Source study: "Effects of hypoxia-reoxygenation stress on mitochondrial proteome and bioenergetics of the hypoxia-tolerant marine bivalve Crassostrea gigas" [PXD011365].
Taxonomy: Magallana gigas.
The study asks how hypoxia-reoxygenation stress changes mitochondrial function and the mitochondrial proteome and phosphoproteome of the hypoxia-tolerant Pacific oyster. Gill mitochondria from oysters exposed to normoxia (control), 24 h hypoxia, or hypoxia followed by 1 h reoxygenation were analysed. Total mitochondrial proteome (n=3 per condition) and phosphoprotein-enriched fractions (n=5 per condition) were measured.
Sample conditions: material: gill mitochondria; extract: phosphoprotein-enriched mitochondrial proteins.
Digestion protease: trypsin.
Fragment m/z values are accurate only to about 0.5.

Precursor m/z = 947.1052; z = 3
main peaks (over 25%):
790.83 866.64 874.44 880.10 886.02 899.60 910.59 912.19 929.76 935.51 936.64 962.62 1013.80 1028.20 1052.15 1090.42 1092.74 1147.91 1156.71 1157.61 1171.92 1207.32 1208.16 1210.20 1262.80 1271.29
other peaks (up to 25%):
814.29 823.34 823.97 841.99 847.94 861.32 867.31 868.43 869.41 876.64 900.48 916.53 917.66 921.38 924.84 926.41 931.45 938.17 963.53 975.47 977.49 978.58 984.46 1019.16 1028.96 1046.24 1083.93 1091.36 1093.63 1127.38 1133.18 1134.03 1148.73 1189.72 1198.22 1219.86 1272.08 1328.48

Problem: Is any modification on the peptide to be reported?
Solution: Yes. To report: carbamidomethylation on C11.

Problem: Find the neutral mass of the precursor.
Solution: 2838.294 Da, found by subtracting 1.00728 from the m/z and multiplying the difference by 3.

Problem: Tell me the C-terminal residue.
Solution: The residue is lysine (K).

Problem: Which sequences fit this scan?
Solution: ALNQTQEMTAC[Carbamidomethyl]QLMELYSNESHLK
Confidence: almost certain, 99%

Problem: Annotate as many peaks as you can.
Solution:
814.29,y7
876.64,y14++
886.02,y22+++
912.19,y15++
916.53,b8
962.62,y16++
977.49,y8
978.58,y8 M+1
1013.80,b17++
1028.20,y17++
1090.42,y9
1091.36,y9 M+1
1092.74,y18++
1156.71,y19++
1207.32,y20++
1271.29,y21++

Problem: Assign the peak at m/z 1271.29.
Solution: m/z 1271.29 represents y21++, namely the last 21 residues (QTQEMTACQLMELYSNESHLK), charge 2+.